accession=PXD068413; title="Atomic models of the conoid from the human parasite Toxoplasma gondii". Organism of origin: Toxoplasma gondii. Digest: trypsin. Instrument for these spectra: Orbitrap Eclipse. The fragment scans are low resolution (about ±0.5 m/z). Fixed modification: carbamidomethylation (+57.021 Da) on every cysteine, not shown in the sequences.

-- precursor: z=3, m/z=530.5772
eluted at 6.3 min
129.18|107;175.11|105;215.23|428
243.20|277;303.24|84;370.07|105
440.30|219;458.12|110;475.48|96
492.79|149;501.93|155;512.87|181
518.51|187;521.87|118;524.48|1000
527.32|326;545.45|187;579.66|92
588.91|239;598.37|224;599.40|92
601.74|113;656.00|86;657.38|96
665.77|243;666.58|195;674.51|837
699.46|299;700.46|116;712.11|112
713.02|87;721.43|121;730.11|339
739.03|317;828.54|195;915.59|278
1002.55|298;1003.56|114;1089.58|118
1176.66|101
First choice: IEGNSSSSETASHQR
Match confidence: 99%
Close rivals: nothing close
Chemical formula: C61H100N22O28 | Calculated mass: 1588.7077 Da | Intensity explained: 77% | Bond coverage: 13 of 14 | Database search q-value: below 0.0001 | Protein match: Toxolysin TLN4 (TLN4, S8GMZ4) | Location: 1269-1283 | Species: Toxoplasma gondii | Residues whose order the peaks leave open: G3-N4
Assigned peaks:
175.11  y1
215.23  a2
243.20  b2
303.24  y2
440.30  y3
458.12  y8²⁺
501.93  y9²⁺
524.48  p-H2O³⁺
527.32  y4
545.45  y10²⁺
588.91  y11²⁺
598.37  y5
599.40  y5+i
657.38  b7-H2O
674.51  y13²⁺
699.46  y6
700.46  y6+i
730.11  y14-H2O²⁺
739.03  y14²⁺
828.54  y7
915.59  y8
1002.55  y9
1003.56  y9+i
1089.58  y10
1176.66  y11